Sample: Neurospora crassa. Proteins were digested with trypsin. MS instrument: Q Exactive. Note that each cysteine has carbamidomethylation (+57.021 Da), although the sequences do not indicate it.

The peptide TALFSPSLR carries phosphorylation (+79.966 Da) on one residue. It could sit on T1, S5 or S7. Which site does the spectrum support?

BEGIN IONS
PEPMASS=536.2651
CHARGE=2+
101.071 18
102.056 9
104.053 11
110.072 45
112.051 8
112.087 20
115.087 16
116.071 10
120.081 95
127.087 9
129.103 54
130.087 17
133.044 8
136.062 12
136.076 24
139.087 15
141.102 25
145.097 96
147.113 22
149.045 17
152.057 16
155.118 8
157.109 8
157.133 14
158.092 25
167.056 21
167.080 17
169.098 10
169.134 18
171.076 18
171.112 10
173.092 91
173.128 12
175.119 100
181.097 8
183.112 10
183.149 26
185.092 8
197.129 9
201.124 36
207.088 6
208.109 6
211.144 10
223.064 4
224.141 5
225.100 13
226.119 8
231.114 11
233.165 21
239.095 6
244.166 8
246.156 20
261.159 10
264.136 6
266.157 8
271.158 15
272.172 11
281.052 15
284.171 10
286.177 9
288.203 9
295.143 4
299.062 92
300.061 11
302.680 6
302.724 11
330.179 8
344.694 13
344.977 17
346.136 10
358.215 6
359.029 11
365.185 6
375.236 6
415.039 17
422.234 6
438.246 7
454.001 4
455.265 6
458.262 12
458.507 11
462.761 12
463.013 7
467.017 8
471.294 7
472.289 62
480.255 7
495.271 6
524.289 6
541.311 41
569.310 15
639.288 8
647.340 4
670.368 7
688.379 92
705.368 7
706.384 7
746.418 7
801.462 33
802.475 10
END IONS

Putting the modification on S5 matches y3 at 375.236 and y4 at 472.289; putting it on S7 does not. b2 at 173.092, b3 at 286.177 and y5 at 639.288 can be matched with the modification on S5, but not with it on T1. Site = S5; peptide = TALFS[Phospho]PSLR.

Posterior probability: 99%
Peak assignments: 175.119 (y1), 145.097 (a2), 120.081 (imm. F), 688.379 (y6-H3PO4), 173.092 (b2), 472.289 (y4), 541.311 (y5-H3PO4), 801.462 (y7-H3PO4), 158.092 (y1-NH3), 112.087 (imm. R-NH3), 271.158 (y5-H3PO4 2+), 344.694 (y6-H3PO4 2+), 286.177 (b3), 288.203 (y2), 157.109 (y1-H2O), 639.288 (y5), 455.265 (y4-NH3), 375.236 (y3)